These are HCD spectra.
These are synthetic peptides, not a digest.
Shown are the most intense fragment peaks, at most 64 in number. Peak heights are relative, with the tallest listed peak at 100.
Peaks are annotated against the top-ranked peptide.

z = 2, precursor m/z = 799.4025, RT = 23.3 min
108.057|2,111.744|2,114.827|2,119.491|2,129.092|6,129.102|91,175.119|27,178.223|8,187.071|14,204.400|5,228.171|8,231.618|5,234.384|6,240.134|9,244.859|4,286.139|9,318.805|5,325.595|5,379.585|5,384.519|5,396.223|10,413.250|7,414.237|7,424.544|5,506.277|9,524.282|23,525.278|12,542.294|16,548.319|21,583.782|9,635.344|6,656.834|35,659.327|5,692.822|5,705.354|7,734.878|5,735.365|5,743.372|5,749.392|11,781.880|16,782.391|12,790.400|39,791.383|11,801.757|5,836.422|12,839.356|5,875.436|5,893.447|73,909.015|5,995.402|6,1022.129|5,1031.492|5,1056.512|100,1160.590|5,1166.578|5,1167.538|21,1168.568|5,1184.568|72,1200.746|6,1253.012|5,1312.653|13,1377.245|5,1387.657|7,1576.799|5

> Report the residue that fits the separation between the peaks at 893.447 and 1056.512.
The residue matching the gap of 163.065 is tyrosine (Y), residue mass 163.063.

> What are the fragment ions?
y1 175.119, b2 187.071, internal VK 228.171, b3 286.139, b4-H2O 396.223, internal GVKQ 413.250, b4 414.237, b5-H2O 524.282, b5 542.294, y4 548.319, y10-H2O 2+ 583.782, y5 635.344, y11 2+ 656.834, b6 705.354, y13 2+ 734.878, y6 749.392, prec-H2O 2+ 790.400, y7 836.422, y8-H2O 875.436, y8 893.447, y9 1056.512, y10-NH3 1167.538, y10 1184.568, y11 1312.653

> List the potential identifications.
EGVKQYGSNSPYIR (prob. 99%)

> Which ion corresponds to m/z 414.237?
Peak m/z 414.237 -> b4: the first 4 residues (EGVK), charge 1+.

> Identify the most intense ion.
The m/z 1056.512 peak is y9, meaning the last 9 residues (YGSNSPYIR), charge 1+.

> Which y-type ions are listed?
y1, y4, y5, y6, y7, y8, y9, y10, y11 and y13.